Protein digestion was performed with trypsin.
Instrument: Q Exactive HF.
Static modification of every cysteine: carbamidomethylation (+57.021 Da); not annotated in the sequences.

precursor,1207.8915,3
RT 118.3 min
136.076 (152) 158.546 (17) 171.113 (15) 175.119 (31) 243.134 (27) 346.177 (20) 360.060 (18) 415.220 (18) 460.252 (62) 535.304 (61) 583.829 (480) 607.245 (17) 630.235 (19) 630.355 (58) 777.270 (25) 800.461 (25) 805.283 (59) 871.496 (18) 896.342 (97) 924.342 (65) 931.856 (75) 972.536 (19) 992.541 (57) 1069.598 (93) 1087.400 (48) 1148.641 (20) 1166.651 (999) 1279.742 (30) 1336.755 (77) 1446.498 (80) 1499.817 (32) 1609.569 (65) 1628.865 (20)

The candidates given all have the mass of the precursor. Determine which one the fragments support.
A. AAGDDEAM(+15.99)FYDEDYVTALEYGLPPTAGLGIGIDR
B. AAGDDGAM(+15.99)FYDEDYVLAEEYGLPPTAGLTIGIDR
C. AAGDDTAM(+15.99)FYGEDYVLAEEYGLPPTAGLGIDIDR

It's A: AAGDDEAM(+15.99)FYDEDYVTALEYGLPPTAGLGIGIDR. Tally of matched b and y ions: 20 for A, 2 for B and 2 for C.

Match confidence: 99%
Annotated peaks: 1166.651 = y12; 583.829 = y12(2+); 136.076 = immonium Y; 896.342 = a9; 1069.598 = y11; 1446.498 = b13; 1336.755 = y14; 924.342 = b9; 1609.569 = b14; 460.252 = y4; 535.304 = y11(2+); 630.355 = y6; 1087.400 = b10; 1499.817 = y15; 175.119 = y1; 1279.742 = y13; 243.134 = internal LE; 800.461 = y8; 777.270 = b8; 1148.641 = y12-H2O; 1628.865 = y16; 972.536 = y10; 630.235 = b7; 415.220 = internal TALE; 871.496 = y9; 171.113 = internal GL